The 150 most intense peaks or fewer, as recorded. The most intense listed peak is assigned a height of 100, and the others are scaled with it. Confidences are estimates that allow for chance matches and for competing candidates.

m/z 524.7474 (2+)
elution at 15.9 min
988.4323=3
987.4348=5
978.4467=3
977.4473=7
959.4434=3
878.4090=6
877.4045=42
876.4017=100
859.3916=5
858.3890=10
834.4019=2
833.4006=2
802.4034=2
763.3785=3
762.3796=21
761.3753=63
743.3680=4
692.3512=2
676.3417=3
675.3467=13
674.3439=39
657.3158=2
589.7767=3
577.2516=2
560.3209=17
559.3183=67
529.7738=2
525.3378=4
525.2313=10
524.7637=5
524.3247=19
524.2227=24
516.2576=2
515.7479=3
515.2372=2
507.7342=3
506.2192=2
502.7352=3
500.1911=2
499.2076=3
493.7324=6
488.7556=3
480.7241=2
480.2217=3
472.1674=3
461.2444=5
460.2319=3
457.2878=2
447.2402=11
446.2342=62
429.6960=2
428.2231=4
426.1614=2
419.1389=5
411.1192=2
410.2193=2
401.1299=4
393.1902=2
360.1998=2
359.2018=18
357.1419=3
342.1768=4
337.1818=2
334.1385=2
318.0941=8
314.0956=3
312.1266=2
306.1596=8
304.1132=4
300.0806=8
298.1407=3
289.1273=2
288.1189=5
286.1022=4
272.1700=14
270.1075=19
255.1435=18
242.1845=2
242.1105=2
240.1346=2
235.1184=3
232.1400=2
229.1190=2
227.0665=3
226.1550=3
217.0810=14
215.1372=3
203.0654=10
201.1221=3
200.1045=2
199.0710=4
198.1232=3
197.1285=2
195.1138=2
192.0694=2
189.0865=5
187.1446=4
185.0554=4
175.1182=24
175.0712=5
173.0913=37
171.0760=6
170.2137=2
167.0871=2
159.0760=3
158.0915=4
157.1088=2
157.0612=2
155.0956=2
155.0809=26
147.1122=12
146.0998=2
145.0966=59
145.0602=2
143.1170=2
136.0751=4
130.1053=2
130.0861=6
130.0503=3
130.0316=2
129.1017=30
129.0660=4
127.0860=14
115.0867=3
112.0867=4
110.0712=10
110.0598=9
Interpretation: ATDSDLSSPR
Chance of being right: 99%
Modifications: none | Molecular formula: C41H69N13O19 | Calculated monoisotopic mass: 1047.4833 Da | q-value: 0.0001 | Taxon: Homo sapiens | Neutral mass: 1047.480 Da | Residues whose order the peaks leave open: none
Peak identities:
mz,ion
175.1182,y(1)+
272.1700,y(2)+
359.2018,y(3)+
446.2342,y(4)+
559.3183,y(5)+
674.3439,y(6)+
761.3753,y(7)+
876.4017,y(8)+
977.4473,y(9)+
173.0913,b(2)+
288.1189,b(3)+
157.1088,y(1)-H2O+
158.0915,y(1)-NH3+
255.1435,y(2)-NH3+
342.1768,y(3)-NH3+
428.2231,y(4)-H2O+
657.3158,y(6)-NH3+
743.3680,y(7)-H2O+
858.3890,y(8)-H2O+
429.6960,y(8)-H2O++
959.4434,y(9)-H2O+
480.2217,y(9)-H2O++
155.0809,b(2)-H2O+
270.1075,b(3)-H2O+
357.1419,b(4)-H2O+
472.1674,b(5)-H2O+
145.0966,a(2)+
157.0612,internal SS-H2O
175.0712,internal SS
185.0554,internal DS-H2O
189.0865,internal TD-CO
199.0710,internal TD-H2O
201.1221,internal LS
203.0654,internal DS
217.0810,internal TD
229.1190,internal DL
286.1022,internal TDS-H2O
300.0806,internal DSD-H2O
304.1132,internal TDS
318.0941,internal DSD
419.1389,internal TDSD
112.0867,imm R-NH3
146.0998,a(2)+ isotope
447.2402,y(4)+ isotope
480.7241,y(9)-H2O++ isotope
560.3209,y(5)+ isotope
675.3467,y(6)+ isotope
762.3796,y(7)+ isotope
763.3785,y(7)+ 2nd isotope
859.3916,y(8)-H2O+ isotope
877.4045,y(8)+ isotope
878.4090,y(8)+ 2nd isotope
978.4467,y(9)+ isotope

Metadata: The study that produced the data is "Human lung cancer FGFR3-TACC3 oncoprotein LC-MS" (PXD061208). The sample was taken from Homo sapiens. The digesting enzyme was trypsin. Acquired on Orbitrap Exploris 480 with HCD.